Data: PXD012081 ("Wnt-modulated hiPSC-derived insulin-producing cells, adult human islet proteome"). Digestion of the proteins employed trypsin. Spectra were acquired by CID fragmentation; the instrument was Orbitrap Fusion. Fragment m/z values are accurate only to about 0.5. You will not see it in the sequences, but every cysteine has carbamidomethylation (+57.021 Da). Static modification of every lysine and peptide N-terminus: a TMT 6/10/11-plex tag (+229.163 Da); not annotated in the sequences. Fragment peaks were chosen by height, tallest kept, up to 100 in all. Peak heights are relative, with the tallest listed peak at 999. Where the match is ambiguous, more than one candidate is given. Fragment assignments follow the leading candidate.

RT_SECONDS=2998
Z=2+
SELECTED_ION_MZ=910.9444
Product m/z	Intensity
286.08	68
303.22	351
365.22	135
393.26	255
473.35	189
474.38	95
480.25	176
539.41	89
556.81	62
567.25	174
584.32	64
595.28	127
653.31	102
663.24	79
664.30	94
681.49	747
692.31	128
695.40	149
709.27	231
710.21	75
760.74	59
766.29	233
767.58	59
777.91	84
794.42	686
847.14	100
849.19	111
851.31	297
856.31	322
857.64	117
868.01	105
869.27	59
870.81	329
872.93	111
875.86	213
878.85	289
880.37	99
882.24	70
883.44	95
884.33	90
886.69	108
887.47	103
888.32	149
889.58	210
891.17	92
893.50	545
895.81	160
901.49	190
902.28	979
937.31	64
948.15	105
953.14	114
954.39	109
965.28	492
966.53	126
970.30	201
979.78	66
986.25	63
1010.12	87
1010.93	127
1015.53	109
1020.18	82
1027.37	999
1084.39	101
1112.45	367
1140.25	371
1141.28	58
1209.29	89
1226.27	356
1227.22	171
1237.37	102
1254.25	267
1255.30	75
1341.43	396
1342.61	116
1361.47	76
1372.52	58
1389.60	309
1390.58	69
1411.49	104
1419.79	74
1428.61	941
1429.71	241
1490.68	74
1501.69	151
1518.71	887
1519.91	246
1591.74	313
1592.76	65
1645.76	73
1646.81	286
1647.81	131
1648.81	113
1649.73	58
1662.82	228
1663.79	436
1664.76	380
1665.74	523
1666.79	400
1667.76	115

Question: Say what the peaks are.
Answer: 286.08 [y2-NH3], 303.22 [y2], 365.22 [a1], 393.26 [b1], 480.25 [b2], 539.41 [a3], 567.25 [b3], 595.28 [y4], 653.31 [a4], 663.24 [b4-H2O], 664.30 [b4-NH3], 681.49 [b4], 692.31 [y5-NH3], 709.27 [y5], 710.21 [y5 iso1], 766.29 [a5], 794.42 [b5], 851.31 [b6], 856.31 [y6], 902.28 [precursor-H2O 2+], 937.31 [a7], 965.28 [b7], 970.30 [y7], 1027.37 [y8], 1112.45 [b8], 1140.25 [y9], 1141.28 [y9 iso1], 1226.27 [b9], 1227.22 [b9 iso1], 1341.43 [y11], 1342.61 [y11 iso1], 1361.47 [a10], 1372.52 [b10-NH3], 1389.60 [b10], 1390.58 [b10 iso1], 1411.49 [y12-NH3], 1428.61 [y12], 1429.71 [y12 iso1], 1490.68 [a11], 1501.69 [b11-NH3], 1518.71 [b11], 1519.91 [b11 iso1], 1646.81 [b12], 1647.81 [b12 iso1]

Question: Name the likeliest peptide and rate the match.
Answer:
  YSSNLGNFNYEQR: 0.99